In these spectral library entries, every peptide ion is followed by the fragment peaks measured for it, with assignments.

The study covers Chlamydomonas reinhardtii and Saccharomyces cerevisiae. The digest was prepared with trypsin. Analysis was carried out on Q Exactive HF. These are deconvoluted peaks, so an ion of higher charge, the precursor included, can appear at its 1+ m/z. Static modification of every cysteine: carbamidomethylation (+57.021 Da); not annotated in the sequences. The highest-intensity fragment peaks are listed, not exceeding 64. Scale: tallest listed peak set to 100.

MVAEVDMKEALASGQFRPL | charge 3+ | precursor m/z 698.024
<peaks>
x: 147.113 | rel_int: 13
x: 153.004 | rel_int: 7
x: 158.101 | rel_int: 26
x: 171.113 | rel_int: 7
x: 173.129 | rel_int: 9
x: 175.119 | rel_int: 31
x: 178.054 | rel_int: 27
x: 183.113 | rel_int: 9
x: 183.150 | rel_int: 15
x: 185.166 | rel_int: 7
x: 200.140 | rel_int: 7
x: 201.087 | rel_int: 11
x: 201.124 | rel_int: 9
x: 203.122 | rel_int: 85 | label: a2
x: 210.026 | rel_int: 35
x: 215.140 | rel_int: 11
x: 223.446 | rel_int: 8
x: 228.134 | rel_int: 18
x: 229.156 | rel_int: 8 | label: y2
x: 231.116 | rel_int: 25 | label: b2
x: 256.094 | rel_int: 6
x: 268.166 | rel_int: 9
x: 288.204 | rel_int: 9
x: 300.155 | rel_int: 9 | label: int(VAE)
x: 302.153 | rel_int: 10 | label: b3
x: 339.166 | rel_int: 42
x: 370.102 | rel_int: 7
x: 398.096 | rel_int: 12
x: 415.184 | rel_int: 7 | label: int(AEVD)
x: 452.250 | rel_int: 10
x: 485.278 | rel_int: 15
x: 489.278 | rel_int: 11
x: 532.322 | rel_int: 12 | label: y4
x: 586.331 | rel_int: 100
x: 588.325 | rel_int: 6
x: 601.341 | rel_int: 7
x: 606.284 | rel_int: 10
x: 660.379 | rel_int: 7 | label: y5
x: 681.519 | rel_int: 9
x: 705.352 | rel_int: 10
x: 714.394 | rel_int: 26
x: 717.407 | rel_int: 32 | label: y6
x: 793.423 | rel_int: 10
x: 803.362 | rel_int: 7
x: 804.441 | rel_int: 58 | label: y7
x: 813.457 | rel_int: 9
x: 847.450 | rel_int: 16
x: 852.426 | rel_int: 6
x: 857.424 | rel_int: 16
x: 875.474 | rel_int: 60 | label: y8
x: 930.489 | rel_int: 7
x: 931.491 | rel_int: 15 | label: y17^2
x: 931.969 | rel_int: 7
x: 963.535 | rel_int: 12
x: 988.543 | rel_int: 26 | label: y9
x: 998.635 | rel_int: 10
x: 1009.480 | rel_int: 8
x: 1027.521 | rel_int: 18
x: 1059.597 | rel_int: 20 | label: y10
x: 1060.579 | rel_int: 10
x: 1104.526 | rel_int: 6 | label: b10
x: 1188.634 | rel_int: 40 | label: y11
x: 1316.722 | rel_int: 8 | label: y12
x: 1396.722 | rel_int: 14
</peaks>
Confidence: near certain

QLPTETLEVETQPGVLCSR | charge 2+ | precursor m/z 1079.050
<peaks>
x: 175.120 | rel_int: 7 | label: y1
x: 178.054 | rel_int: 22
x: 181.098 | rel_int: 4 | label: int(PT-H2O)
x: 196.146 | rel_int: 6
x: 197.129 | rel_int: 7
x: 199.109 | rel_int: 9 | label: int(PT)
x: 201.123 | rel_int: 4
x: 210.026 | rel_int: 26
x: 214.155 | rel_int: 17 | label: a2
x: 224.140 | rel_int: 7 | label: b2-H2O
x: 226.154 | rel_int: 4
x: 242.151 | rel_int: 11 | label: b2
x: 244.166 | rel_int: 6
x: 262.152 | rel_int: 3 | label: y2
x: 310.140 | rel_int: 11 | label: int(PTE-H2O)
x: 328.152 | rel_int: 12 | label: int(PTE)
x: 405.215 | rel_int: 4
x: 411.188 | rel_int: 11
x: 422.183 | rel_int: 8 | label: y3
x: 429.199 | rel_int: 16 | label: int(PTET)
x: 485.284 | rel_int: 6
x: 489.247 | rel_int: 5
x: 524.272 | rel_int: 10
x: 534.261 | rel_int: 4
x: 535.266 | rel_int: 16 | label: y4
x: 540.238 | rel_int: 3
x: 542.279 | rel_int: 7 | label: int(PTETL)
x: 551.281 | rel_int: 4 | label: b5-H2O
x: 635.302 | rel_int: 8
x: 653.317 | rel_int: 11 | label: b6-NH3
x: 671.326 | rel_int: 17 | label: int(PTETLE)
x: 691.353 | rel_int: 4 | label: y6
x: 710.372 | rel_int: 4
x: 742.897 | rel_int: 3
x: 748.387 | rel_int: 7
x: 770.394 | rel_int: 13 | label: y7-H2O
x: 771.380 | rel_int: 8 | label: y7-NH3
x: 783.415 | rel_int: 3 | label: b7
x: 788.408 | rel_int: 100 | label: y7
x: 800.392 | rel_int: 4
x: 835.380 | rel_int: 3
x: 894.449 | rel_int: 3 | label: b8-H2O
x: 899.439 | rel_int: 8 | label: y8-NH3
x: 916.475 | rel_int: 17 | label: y8
x: 1017.514 | rel_int: 39 | label: y9
x: 1035.551 | rel_int: 3
x: 1046.523 | rel_int: 4
x: 1060.517 | rel_int: 5
x: 1061.532 | rel_int: 6
x: 1128.539 | rel_int: 7 | label: y10-H2O
x: 1146.555 | rel_int: 65 | label: y10
x: 1240.599 | rel_int: 7
x: 1245.630 | rel_int: 51 | label: y11
x: 1247.611 | rel_int: 4
x: 1260.619 | rel_int: 13
x: 1331.606 | rel_int: 4
x: 1356.653 | rel_int: 4 | label: y12-H2O
x: 1374.663 | rel_int: 40 | label: y12
x: 1487.748 | rel_int: 26 | label: y13
x: 1588.799 | rel_int: 21 | label: y14
x: 1915.953 | rel_int: 24 | label: y17
x: 1916.918 | rel_int: 13
x: 2139.065 | rel_int: 9
x: 2155.068 | rel_int: 50
</peaks>
Confidence: near certain

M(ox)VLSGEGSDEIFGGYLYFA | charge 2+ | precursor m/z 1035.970
<peaks>
x: 147.113 | rel_int: 15
x: 169.098 | rel_int: 16
x: 175.119 | rel_int: 21
x: 178.053 | rel_int: 31
x: 185.165 | rel_int: 16
x: 201.123 | rel_int: 16
x: 205.097 | rel_int: 13
x: 210.026 | rel_int: 30
x: 213.160 | rel_int: 14
x: 219.116 | rel_int: 26 | label: a2
x: 237.124 | rel_int: 85 | label: y2
x: 244.166 | rel_int: 26
x: 247.111 | rel_int: 30 | label: b2
x: 249.160 | rel_int: 31
x: 252.135 | rel_int: 19
x: 262.119 | rel_int: 27 | label: int(FGG)
x: 270.146 | rel_int: 19
x: 277.155 | rel_int: 33
x: 278.115 | rel_int: 20 | label: int(GGY)
x: 283.145 | rel_int: 100
x: 292.128 | rel_int: 20
x: 311.140 | rel_int: 58
x: 340.187 | rel_int: 16
x: 360.191 | rel_int: 41 | label: b3
x: 391.198 | rel_int: 18 | label: int(GGYL)
x: 395.266 | rel_int: 12
x: 397.188 | rel_int: 30
x: 400.189 | rel_int: 18 | label: y3
x: 431.262 | rel_int: 18
x: 447.232 | rel_int: 14 | label: b4
x: 493.246 | rel_int: 15
x: 497.310 | rel_int: 53
x: 510.278 | rel_int: 19
x: 532.241 | rel_int: 24
x: 538.265 | rel_int: 15
x: 633.290 | rel_int: 20 | label: b6
x: 656.316 | rel_int: 15
x: 701.336 | rel_int: 15
x: 746.375 | rel_int: 13
x: 768.414 | rel_int: 20
x: 775.309 | rel_int: 13
x: 815.466 | rel_int: 21
x: 839.453 | rel_int: 41
x: 892.361 | rel_int: 16 | label: b9
x: 895.491 | rel_int: 12
x: 902.497 | rel_int: 24
x: 910.492 | rel_int: 52
x: 1003.390 | rel_int: 16 | label: b10-H2O
x: 1015.579 | rel_int: 23
x: 1021.412 | rel_int: 68 | label: b10
x: 1023.583 | rel_int: 53
x: 1071.681 | rel_int: 15
x: 1106.505 | rel_int: 15 | label: a11
x: 1116.489 | rel_int: 29 | label: b11-H2O
x: 1134.495 | rel_int: 99 | label: b11
x: 1136.690 | rel_int: 18
x: 1142.694 | rel_int: 31
x: 1144.629 | rel_int: 35
x: 1249.730 | rel_int: 13
x: 1257.720 | rel_int: 15
x: 1281.563 | rel_int: 42 | label: b12
x: 1395.612 | rel_int: 97 | label: b14
x: 1558.674 | rel_int: 26 | label: b15
x: 1789.957 | rel_int: 27
</peaks>
Confidence: near certain